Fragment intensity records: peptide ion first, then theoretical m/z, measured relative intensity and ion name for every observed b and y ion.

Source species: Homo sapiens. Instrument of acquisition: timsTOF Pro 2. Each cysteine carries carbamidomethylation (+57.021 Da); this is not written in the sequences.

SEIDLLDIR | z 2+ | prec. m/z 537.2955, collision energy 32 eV
217.082 ... 29 = b2
288.203 ... 188 = y2
330.166 ... 20 = b3
403.230 ... 120 = y3
445.193 ... 62 = b4
516.314 ... 172 = y4
558.277 ... 23 = b5
629.398 ... 394 = y5
671.361 ... 28 = b6
744.425 ... 1000 = y6
857.509 ... 512 = y7
986.552 ... 36 = y8

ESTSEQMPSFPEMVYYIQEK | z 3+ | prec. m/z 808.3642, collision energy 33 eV
471.750 ... 371 = y7++
517.298 ... 435 = y4
650.318 ... 1000 = y10++
662.263 ... 616 = b6
680.361 ... 211 = y5
793.303 ... 430 = b7
815.895 ... 354 = y13++
843.425 ... 350 = y6
942.493 ... 464 = y7
977.388 ... 194 = b9
1073.534 ... 401 = y8
1202.576 ... 388 = y9
1299.629 ... 224 = y10
1350.552 ... 203 = b12

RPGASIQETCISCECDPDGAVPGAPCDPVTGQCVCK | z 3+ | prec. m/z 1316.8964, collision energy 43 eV
382.220 ... 1000 = b4
566.242 ... 653 = y4
694.301 ... 531 = y5
710.805 ... 949 = y12++
795.356 ... 541 = b14++
823.360 ... 929 = y15++
872.894 ... 469 = y16++
940.485 ... 367 = b9
1038.925 ... 939 = b18++
1048.491 ... 684 = y9
1152.488 ... 949 = b21++
1180.492 ... 623 = y22++
1265.044 ... 786 = b24++

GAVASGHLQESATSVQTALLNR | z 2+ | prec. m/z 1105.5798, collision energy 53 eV
402.246 ... 1000 = y3
580.284 ... 534 = b7
586.367 ... 356 = y5
687.415 ... 458 = y6
693.368 ... 780 = b8
821.426 ... 856 = b9
1037.501 ... 576 = b11
1173.659 ... 491 = y11
1260.691 ... 508 = y12

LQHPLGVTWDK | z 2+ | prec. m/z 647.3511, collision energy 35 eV
262.140 ... 524 = y2
379.209 ... 840 = b3
448.219 ... 342 = y3
549.267 ... 1000 = y4
646.367 ... 242 = b6
648.335 ... 520 = y5
705.357 ... 645 = y6
745.436 ... 688 = b7
818.441 ... 433 = y7
846.483 ... 195 = b8
915.493 ... 727 = y8
1052.552 ... 649 = y9
1147.589 ... 104 = b10

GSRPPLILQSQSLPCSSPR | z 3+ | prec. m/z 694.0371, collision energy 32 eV
352.163 ... 787 = y6++
417.763 ... 748 = b8++
446.236 ... 565 = y4
481.793 ... 317 = b9++
589.338 ... 691 = b11++
606.266 ... 161 = y5
608.352 ... 374 = b6
632.854 ... 587 = b12++
703.319 ... 1000 = y6
721.436 ... 452 = b7
816.403 ... 300 = y7
834.520 ... 330 = b8
903.435 ... 491 = y8
962.578 ... 239 = b9
1031.494 ... 252 = y9
1049.610 ... 543 = b10
1118.526 ... 330 = y10
1264.701 ... 187 = b12
1377.785 ... 330 = b13

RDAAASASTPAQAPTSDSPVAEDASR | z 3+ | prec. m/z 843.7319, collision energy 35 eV
414.210 ... 386 = b4
416.201 ... 651 = b9++
464.728 ... 667 = b10++
466.228 ... 884 = y9++
500.246 ... 741 = b11++
564.276 ... 603 = b12++
572.279 ... 317 = b6
577.258 ... 688 = y5
599.794 ... 1000 = b13++
643.316 ... 392 = b7
648.295 ... 317 = y6
648.321 ... 143 = b14++
666.307 ... 333 = y13++
701.826 ... 540 = y14++
730.348 ... 360 = b8
742.360 ... 534 = b16++
747.363 ... 492 = y7
799.874 ... 550 = b17++
831.396 ... 153 = b9
843.390 ... 582 = b18++
844.416 ... 508 = y8
849.900 ... 598 = y17++
891.916 ... 407 = b19++
900.424 ... 354 = y18++
928.448 ... 370 = b10
931.448 ... 386 = y9
941.451 ... 339 = b20++
979.458 ... 386 = y20++
999.485 ... 413 = b11
1046.475 ... 259 = y10
1127.544 ... 354 = b12
1129.530 ... 603 = y24++
1133.507 ... 434 = y11
1134.522 ... 243 = b24++
1198.581 ... 259 = b13
1234.555 ... 815 = y12
1331.607 ... 286 = y13
1402.645 ... 196 = y14

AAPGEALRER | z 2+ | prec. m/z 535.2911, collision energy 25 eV
297.156 ... 461 = b4
644.384 ... 566 = y5
773.426 ... 473 = y6
830.448 ... 406 = y7
895.463 ... 523 = b9
927.501 ... 1000 = y8

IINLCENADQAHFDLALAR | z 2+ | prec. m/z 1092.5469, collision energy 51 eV
246.156 ... 1000 = y2
341.218 ... 712 = b3
430.277 ... 919 = y4
805.457 ... 919 = y7
942.516 ... 770 = y8
1013.553 ... 851 = y9
1256.638 ... 828 = y11

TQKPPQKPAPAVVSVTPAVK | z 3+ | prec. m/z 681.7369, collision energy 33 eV
358.208 ... 400 = b3
414.271 ... 328 = y4
515.319 ... 494 = y5
572.827 ... 430 = b11++
614.387 ... 608 = y6
618.372 ... 413 = y13++
622.362 ... 438 = b12++
682.419 ... 1000 = y14++
701.419 ... 370 = y7
764.946 ... 443 = b15++
794.975 ... 255 = y16++
800.488 ... 459 = y8
843.501 ... 591 = y17++
899.556 ... 630 = y9
907.549 ... 528 = y18++
970.593 ... 106 = y10
976.557 ... 302 = b9
1067.646 ... 38 = y11

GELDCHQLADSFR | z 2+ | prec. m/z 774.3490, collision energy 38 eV
409.219 ... 1000 = y3
595.283 ... 315 = y5
708.367 ... 371 = y6
712.272 ... 476 = b6
836.426 ... 490 = y7
840.331 ... 623 = b7
973.485 ... 692 = y8
1024.452 ... 364 = b9

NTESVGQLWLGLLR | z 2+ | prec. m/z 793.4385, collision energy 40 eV
288.203 ... 320 = y2
345.140 ... 298 = b3
432.173 ... 547 = b4
458.309 ... 173 = y4
571.393 ... 1000 = y5
716.321 ... 467 = b7
757.472 ... 782 = y6
829.405 ... 573 = b8
870.556 ... 938 = y7
998.615 ... 338 = y8
1055.636 ... 636 = y9
1154.704 ... 542 = y10
1241.736 ... 316 = y11
1370.779 ... 293 = y12

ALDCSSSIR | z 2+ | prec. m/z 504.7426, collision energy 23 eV
462.267 ... 945 = y4
547.218 ... 541 = b5
549.299 ... 601 = y5
634.250 ... 448 = b6
709.330 ... 951 = y6
824.357 ... 1000 = y7